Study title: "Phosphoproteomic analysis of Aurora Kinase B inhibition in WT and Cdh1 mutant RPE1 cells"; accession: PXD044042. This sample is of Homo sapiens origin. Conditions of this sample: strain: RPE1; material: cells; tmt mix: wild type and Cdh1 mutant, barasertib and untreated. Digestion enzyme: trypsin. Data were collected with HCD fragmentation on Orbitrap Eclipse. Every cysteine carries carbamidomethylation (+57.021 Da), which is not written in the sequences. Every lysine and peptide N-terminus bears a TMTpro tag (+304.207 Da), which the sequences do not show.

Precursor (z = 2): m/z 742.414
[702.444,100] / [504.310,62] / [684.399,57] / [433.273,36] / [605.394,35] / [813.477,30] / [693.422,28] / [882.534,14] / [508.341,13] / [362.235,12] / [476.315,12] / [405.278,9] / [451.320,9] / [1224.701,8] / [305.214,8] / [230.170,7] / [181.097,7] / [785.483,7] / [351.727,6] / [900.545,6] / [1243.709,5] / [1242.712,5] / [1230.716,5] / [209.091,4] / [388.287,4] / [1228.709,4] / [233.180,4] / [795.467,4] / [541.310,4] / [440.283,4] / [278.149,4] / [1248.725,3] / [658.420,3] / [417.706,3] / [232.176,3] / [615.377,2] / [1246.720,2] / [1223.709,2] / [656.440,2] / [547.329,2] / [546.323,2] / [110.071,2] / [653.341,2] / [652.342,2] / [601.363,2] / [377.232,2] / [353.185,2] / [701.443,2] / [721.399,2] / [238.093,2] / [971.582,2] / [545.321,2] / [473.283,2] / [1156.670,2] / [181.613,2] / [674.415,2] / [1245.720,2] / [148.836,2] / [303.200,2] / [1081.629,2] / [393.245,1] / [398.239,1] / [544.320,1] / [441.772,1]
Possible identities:
1. GAAPT(ph)PPGK	near certain
PTMs: phosphorylation on T5 | Formula: C51[13C]14H109N12[15N]4O20P | Share of listed intensity explained: 72% | Bond coverage: 8 of 8 | Protein's organism: Homo sapiens | Neutral mass: 1482.813 Da | Residues whose order the peaks leave open: none
Peak labels: y1 = 451.320, y2 = 508.341, y3 = 605.394, y4 = 702.444, y4²⁺ = 351.727, b1 = 362.235, b2 = 433.273, b3 = 504.310, b4 = 601.363, y5-H3PO4 = 785.483, y5-H3PO4²⁺ = 393.245, y6-H3PO4 = 882.534, y6-H3PO4²⁺ = 441.772, b5-H3PO4 = 684.399, a2 = 405.278, a3 = 476.315, prec-H3PO4²⁺ = 693.422, tag ion = 305.214